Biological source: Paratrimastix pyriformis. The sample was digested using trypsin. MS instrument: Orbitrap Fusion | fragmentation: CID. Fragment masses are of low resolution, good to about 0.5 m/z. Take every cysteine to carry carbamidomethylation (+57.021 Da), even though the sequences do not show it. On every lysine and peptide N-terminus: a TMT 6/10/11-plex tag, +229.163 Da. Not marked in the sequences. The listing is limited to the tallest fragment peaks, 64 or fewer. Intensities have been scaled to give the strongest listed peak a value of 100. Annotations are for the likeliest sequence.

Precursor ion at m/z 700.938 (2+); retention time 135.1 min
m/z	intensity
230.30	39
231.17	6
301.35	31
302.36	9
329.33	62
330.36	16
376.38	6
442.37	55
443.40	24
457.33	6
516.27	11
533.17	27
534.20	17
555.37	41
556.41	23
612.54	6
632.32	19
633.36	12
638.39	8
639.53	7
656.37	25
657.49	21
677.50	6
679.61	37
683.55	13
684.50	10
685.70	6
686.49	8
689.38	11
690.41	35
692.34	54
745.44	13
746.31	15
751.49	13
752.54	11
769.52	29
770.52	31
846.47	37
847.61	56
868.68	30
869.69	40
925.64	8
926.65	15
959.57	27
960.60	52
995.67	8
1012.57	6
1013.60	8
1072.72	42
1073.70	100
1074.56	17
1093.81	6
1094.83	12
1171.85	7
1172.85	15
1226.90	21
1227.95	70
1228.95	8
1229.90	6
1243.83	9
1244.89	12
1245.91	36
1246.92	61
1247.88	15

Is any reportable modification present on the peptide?
Negative.

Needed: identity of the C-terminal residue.
R, that is, arginine.

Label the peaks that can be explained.
533.17 y5; 632.32 y6 +V; 745.44 y7 +L; 846.47 y8 +T; 959.57 y9 +L; 1072.72 y10 +L; 329.33 b1 +V; 442.37 b2 +L; 555.37 b3 +L; 656.37 b4 +T; 769.52 b5 +L; 868.68 b6 +V; 925.64 b7 +G; 1012.57 b8 +S; 1226.90 b10 +VD; 516.27 y5-17; 638.39 b4-18; 751.49 b5-18; 995.67 b8-17; 1093.81 b9-18; 301.35 a1; 692.34 prec-18(2+)

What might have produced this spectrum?
VLLTLVGSVDR
Est. probability: 99%